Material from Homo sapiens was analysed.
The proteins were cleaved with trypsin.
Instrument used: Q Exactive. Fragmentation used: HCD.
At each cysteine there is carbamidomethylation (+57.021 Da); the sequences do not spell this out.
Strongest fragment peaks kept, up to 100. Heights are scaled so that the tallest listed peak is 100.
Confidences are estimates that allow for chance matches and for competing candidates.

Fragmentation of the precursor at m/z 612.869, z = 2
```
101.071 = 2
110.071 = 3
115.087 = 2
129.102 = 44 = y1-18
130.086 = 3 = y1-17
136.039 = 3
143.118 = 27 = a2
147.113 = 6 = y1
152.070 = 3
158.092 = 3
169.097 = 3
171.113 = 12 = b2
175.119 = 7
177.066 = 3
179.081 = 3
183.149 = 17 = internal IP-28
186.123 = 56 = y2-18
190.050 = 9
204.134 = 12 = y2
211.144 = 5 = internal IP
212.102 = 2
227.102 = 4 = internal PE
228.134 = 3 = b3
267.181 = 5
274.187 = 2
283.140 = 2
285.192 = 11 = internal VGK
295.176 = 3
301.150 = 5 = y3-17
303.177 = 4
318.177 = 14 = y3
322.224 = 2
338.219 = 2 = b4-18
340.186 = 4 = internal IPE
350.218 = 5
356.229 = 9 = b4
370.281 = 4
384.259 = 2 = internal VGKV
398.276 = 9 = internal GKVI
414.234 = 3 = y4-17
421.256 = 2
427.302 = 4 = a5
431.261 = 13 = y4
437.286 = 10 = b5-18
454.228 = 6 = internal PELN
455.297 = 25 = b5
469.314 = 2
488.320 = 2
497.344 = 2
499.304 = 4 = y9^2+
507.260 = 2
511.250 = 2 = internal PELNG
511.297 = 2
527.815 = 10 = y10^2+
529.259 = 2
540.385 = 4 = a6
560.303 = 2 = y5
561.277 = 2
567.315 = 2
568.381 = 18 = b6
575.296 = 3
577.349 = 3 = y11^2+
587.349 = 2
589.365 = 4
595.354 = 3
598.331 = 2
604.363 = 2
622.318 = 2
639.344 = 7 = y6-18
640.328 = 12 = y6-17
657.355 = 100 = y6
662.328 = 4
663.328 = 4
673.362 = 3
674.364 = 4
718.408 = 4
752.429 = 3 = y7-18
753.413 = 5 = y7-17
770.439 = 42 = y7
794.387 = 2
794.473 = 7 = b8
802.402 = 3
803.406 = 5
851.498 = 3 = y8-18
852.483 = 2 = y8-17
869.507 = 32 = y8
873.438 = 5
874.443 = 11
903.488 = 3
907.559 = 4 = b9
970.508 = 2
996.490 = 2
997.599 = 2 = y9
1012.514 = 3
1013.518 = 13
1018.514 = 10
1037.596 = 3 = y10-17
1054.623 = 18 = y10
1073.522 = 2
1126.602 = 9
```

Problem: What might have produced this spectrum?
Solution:
1) AVGKVIPELNGK (0.99)

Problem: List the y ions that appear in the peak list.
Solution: y1, y2, y3, y4, y5, y6, y7, y8, y9, y10 and y11.

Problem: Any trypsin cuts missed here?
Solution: Missed cleavage count: 1; located after K4.